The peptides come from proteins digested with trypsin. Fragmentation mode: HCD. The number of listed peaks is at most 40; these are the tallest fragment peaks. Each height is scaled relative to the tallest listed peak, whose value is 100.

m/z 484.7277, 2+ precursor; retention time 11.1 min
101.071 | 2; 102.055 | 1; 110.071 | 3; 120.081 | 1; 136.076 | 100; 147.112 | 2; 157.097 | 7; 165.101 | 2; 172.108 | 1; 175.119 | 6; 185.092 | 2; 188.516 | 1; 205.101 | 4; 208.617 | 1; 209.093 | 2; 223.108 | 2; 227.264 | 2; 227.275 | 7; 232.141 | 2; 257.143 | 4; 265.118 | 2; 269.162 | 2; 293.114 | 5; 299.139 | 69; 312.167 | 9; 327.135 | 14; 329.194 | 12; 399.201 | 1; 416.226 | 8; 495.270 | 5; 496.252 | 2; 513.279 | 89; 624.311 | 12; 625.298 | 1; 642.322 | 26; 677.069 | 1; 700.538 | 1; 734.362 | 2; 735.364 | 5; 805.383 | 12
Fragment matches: 175.119 -> y1+ +R, 232.141 -> y2+ +G, 329.194 -> y3+ +P, 416.226 -> y4+ +S, 208.617 -> y4++, 513.279 -> y5+ +P, 257.143 -> y5++, 642.322 -> y6+ +E, 805.383 -> y7+ +Y, 327.135 -> b2+ +YY, 312.167 -> y3-NH3+, 399.201 -> y4-NH3+, 495.270 -> y5-H2O+, 496.252 -> y5-NH3+, 624.311 -> y6-H2O+, 625.298 -> y6-NH3+, 299.139 -> a2+, 157.097 -> int. PS-CO, 185.092 -> int. PS, 265.118 -> int. YE-CO, 293.114 -> int. YE, 102.055 -> imm. E, 136.076 -> imm. Y
Peptide call: YYEPSPGR 99%
Modified residues: none; Theoretical neutral mass: 967.4399 Da; Mass error: +0.9 ppm; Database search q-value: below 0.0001; Precursor neutral mass: 967.441 Da; Order taken from the database: none